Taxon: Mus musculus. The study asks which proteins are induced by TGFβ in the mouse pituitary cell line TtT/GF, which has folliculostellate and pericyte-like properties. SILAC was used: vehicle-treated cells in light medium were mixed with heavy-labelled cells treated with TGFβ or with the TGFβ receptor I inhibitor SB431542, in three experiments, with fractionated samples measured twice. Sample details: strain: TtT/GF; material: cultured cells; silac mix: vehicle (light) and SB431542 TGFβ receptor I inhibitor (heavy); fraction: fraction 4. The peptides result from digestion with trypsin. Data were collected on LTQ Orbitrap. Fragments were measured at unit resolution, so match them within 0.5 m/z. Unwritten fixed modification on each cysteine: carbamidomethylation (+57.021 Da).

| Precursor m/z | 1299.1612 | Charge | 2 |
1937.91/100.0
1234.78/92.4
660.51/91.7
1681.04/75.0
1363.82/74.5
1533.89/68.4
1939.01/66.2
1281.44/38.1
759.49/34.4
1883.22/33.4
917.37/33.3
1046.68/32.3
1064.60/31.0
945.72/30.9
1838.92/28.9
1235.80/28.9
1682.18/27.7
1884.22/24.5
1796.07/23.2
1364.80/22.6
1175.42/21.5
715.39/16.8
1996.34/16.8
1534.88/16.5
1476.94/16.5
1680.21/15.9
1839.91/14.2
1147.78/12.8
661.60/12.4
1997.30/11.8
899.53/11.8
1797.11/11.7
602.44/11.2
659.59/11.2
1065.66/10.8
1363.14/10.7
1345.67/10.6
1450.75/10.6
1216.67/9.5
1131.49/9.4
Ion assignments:
660.51,y6
759.49,y7 +V
945.72,y9 +GE
1046.68,y10 +T
1147.78,y11 +T
1234.78,y12 +S
1363.82,y13 +E
1476.94,y14 +L
1533.89,y15 +G
1681.04,y16 +F
1796.07,y17 +D
1883.22,y18 +S
1996.34,y19 +L
1175.42,y22²⁺ +SHE
602.44,b5
715.39,b6 +L
917.37,b8 +SD
1064.60,b9 +F
1450.75,b13
1838.92,b17
1937.91,b18 +V
899.53,b8-H2O
1216.67,b11-H2O
1345.67,b12-H2O
661.60,y6 13C
1065.66,b9 13C
1235.80,y12 13C
1364.80,y13 13C
1534.88,y15 13C
1682.18,y16 13C
1797.11,y17 13C
1839.91,b17 13C
1884.22,y18 13C
1939.01,b18 13C
1997.30,y19 13C
Call: TFSHELSDFGLESTTGEVPVVAIR[+6.0201], very strong, 99%
Calculated mass: 2596.3116 Da
Share of listed intensity explained: 93%
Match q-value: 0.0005
Species: Mus musculus
Observed mass: 2596.308 Da
Order taken from the database: T1-F2, S3-E5, G16-E17, P19-R24